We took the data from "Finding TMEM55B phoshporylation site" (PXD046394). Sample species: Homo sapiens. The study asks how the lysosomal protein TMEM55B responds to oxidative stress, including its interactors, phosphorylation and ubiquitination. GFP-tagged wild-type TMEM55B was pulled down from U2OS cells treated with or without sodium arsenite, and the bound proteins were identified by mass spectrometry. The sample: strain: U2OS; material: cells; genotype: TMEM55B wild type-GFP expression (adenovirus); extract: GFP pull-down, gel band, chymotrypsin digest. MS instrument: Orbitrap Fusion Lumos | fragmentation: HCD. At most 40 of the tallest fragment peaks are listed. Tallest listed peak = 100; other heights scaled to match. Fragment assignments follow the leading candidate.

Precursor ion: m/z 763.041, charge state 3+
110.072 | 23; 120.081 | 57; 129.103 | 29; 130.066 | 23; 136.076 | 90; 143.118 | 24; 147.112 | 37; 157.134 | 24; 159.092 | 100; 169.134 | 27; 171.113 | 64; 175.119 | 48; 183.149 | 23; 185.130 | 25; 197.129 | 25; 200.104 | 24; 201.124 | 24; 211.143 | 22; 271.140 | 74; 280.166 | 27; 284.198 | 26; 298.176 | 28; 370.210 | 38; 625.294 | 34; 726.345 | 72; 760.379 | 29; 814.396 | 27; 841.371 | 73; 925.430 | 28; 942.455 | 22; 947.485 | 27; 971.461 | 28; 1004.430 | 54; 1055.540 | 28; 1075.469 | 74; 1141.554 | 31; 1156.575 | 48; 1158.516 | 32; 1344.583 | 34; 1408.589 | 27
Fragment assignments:
ion	m/z
y1+	175.119
y5+	625.294
y6+	726.345
y7+	841.371
y8+	1004.430
y9+	1075.469
y11+	1408.589
b2+	171.113
b3+	284.198
y10-CH4SO+	1158.516
y11-CH4SO+	1344.583
a2+	143.118
internal AI-CO	157.134
internal PV-CO	169.134
internal AI	185.130
internal PV	197.129
internal AGA	200.104
internal VT	201.124
internal PVT-H2O	280.166
internal PVT	298.176
imm(Y)	136.076
imm(W)	159.092
Sequence: VAIAGAPVTVWM[+15.9949]AYDTGYTER (high, 90%)
Chemical formula: C103H155N25O32S
Monoisotopic mass: 2286.0991 Da
Explained intensity: 62%
Bonds covered: 9 of 20